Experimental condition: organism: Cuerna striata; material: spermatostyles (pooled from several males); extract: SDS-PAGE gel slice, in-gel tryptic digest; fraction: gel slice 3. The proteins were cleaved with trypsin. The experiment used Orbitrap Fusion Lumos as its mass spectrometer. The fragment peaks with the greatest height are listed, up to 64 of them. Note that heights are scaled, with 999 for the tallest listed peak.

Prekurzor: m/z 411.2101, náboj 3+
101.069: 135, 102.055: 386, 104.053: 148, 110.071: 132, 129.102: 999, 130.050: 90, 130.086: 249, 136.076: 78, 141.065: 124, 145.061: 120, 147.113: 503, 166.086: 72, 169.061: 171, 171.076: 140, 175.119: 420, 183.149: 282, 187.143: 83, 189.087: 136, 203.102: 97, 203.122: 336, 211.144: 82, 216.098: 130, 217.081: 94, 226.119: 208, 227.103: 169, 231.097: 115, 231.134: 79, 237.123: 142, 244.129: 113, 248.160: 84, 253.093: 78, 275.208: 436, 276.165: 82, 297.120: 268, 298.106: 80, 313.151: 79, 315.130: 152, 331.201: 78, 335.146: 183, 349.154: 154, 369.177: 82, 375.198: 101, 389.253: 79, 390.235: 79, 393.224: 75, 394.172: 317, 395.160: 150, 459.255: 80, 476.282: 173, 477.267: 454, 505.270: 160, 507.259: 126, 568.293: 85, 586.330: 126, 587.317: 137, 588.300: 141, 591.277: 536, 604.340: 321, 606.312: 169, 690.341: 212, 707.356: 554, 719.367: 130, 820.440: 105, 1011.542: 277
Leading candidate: QGEPLTESDKK
Probability: 99%
Mods: none | Monoisotopic mass: 1230.6092 Da | Explained intensity: 45% | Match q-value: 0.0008 | Protein match: Uncharacterized protein (g.18179, A0A1B6FYU9) | Residues: 392-402 | Observed mass: 1230.608 Da
Ions assigned: 102.06: immonium E, 129.10: y1-H2O, 130.09: y1-NH3, 147.11: y1, 169.06: b2-NH3, 275.21: y2, 297.12: b3-H2O, 298.11: b3-NH3, 315.13: b3, 390.24: y3, 394.17: b4-H2O, 395.16: b4-NH3, 459.26: y8++, 477.27: y4, 507.26: b5-H2O, 588.30: y5-H2O, 606.31: y5, 707.36: y6, 820.44: y7
Looks chimeric with: TDQSITR, charge 2, m/z 410.71; its peaks: 175.12: y1, 217.08: b2, 276.17: y2, 389.25: y3, 476.28: y4, 604.34: y5, 719.37: y6